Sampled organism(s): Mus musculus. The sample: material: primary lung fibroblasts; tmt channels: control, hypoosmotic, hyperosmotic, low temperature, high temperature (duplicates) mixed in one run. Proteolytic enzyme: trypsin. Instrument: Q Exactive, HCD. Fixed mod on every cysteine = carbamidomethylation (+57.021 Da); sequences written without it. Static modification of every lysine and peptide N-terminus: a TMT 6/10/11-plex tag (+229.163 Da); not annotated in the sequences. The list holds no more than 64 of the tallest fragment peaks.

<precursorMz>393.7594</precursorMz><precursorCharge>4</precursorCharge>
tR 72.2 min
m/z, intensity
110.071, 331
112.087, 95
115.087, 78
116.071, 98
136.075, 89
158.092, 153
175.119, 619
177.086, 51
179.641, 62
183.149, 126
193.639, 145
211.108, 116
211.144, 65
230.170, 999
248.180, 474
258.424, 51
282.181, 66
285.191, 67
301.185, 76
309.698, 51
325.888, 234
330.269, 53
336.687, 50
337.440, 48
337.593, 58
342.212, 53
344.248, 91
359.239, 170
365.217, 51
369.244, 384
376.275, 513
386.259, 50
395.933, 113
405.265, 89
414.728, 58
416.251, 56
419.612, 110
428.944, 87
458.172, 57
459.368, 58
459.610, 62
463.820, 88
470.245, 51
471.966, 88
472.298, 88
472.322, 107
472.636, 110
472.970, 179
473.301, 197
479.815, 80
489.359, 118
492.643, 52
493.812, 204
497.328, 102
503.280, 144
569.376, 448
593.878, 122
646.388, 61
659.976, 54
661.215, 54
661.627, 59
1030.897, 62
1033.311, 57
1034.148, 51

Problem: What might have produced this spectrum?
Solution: RPYKPIALR [near certain]

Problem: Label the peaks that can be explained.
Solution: 112.087 -> imm R-NH3, 136.075 -> imm Y, 158.092 -> y1-NH3, 175.119 -> y1, 193.639 -> b1 2+, 230.170 -> whole tag, 282.181 -> PIA internal, 285.191 -> y5 2+, 342.212 -> y3-NH3, 359.239 -> y3, 405.265 -> b6 3+, 428.944 -> b7 3+, 463.820 -> y6 2+, 472.322 -> y4, 493.812 -> b4-NH3 2+, 569.376 -> y5, 593.878 -> y8 2+, 646.388 -> b3

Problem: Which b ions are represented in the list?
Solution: b1, b3, b6 and b7.

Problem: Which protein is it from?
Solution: Metastasis-associated protein MTA1 (Mta1, Q8K4B0), residues 683 to 691.

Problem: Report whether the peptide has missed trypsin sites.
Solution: None were missed.

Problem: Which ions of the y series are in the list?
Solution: y1, y3, y4, y5, y6 and y8.